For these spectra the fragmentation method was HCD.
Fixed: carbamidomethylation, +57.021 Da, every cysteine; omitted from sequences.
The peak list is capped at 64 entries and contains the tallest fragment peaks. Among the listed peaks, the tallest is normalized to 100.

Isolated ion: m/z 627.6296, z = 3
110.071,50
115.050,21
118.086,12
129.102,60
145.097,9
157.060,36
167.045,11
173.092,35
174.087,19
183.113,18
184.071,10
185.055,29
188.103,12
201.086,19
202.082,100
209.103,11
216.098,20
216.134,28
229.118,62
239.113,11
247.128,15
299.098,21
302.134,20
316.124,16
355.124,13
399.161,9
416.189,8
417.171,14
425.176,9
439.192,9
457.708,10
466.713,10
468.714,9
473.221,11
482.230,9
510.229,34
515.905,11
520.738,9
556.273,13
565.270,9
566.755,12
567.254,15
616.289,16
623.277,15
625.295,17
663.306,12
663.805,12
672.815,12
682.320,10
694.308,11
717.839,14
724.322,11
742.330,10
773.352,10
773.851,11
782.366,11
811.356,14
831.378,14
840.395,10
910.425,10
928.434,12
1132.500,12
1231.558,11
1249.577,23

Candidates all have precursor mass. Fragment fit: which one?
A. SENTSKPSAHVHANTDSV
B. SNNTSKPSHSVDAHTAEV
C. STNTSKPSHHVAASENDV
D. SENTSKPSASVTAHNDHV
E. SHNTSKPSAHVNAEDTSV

(B)

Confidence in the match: firm
Ions assigned: 110.07 (H immonium) | 118.09 (y1) | 145.10 (int. TA-CO) | 173.09 (int. TA) | 174.09 (a2) | 184.07 (b2-H2O) | 185.06 (b2-NH3) | 188.10 (int. NT-CO) | 201.09 (int. AE) | 202.08 (b2) | 209.10 (int. AH) | 216.10 (int. NT) | 216.13 (int. SK) | 229.12 (y2-H2O) | 239.11 (int. HT) | 247.13 (y2) | 299.10 (b3-NH3) | 302.13 (int. SVD) | 316.12 (b3) | 399.16 (b4-H2O) | 417.17 (b4) | 425.18 (int. DAHT) | 439.19 (int. HSVD) | 468.71 (b9-NH3++) | 520.74 (b10++) | 556.27 (y5) | 616.29 (y12-H2O++) | 623.28 (int. PSHSVD) | 625.30 (y12++) | 663.31 (b13++) | 663.81 (b13++ isotope) | 724.32 (y7-H2O) | 742.33 (y7) | 773.35 (b15-H2O++) | 773.85 (b15-NH3++) | 782.37 (b15++) | 840.40 (y16++) | 910.43 (y9-H2O) | 928.43 (y9) | 1231.56 (y12-H2O) | 1249.58 (y12)